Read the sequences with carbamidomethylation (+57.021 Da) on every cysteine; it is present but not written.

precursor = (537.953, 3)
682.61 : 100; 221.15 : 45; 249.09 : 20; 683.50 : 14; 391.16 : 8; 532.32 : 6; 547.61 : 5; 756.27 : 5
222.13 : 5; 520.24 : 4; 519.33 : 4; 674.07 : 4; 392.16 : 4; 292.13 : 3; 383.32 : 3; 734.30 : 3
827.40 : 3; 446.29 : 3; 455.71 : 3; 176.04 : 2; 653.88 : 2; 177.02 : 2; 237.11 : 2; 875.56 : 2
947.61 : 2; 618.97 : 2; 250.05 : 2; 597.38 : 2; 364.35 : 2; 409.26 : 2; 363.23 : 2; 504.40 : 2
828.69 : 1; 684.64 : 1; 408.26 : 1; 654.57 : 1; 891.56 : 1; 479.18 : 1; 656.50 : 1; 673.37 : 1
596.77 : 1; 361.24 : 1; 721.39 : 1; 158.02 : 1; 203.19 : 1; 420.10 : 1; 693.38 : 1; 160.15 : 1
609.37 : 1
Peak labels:
383.32	y_3 +HVK
547.61	y_10 2+
682.61	y_13 2+ +GNV
756.27	y_14 2+ +F
249.09	b_2 +TF
520.24	y_5-NH3
221.15	a_2
532.32	p-H2O 3+
Plausible peptides:
1. TFGNVHGAYKPGHVK 0.99
Mods: none
Elemental formula: C74H110N22O19
Calculated monoisotopic mass: 1610.8318 Da
Matched intensity: 66%
Observed mass: 1610.837 Da
Order not fixed by the main ion series: G3-V5, H6-G12, H13-K15

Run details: The sample derives from Cutibacterium granulosum DSM 20700. Proteins were subjected to digestion with trypsin. Measured on Orbitrap Fusion Lumos (CID). Fragment tolerance: 0.5 m/z.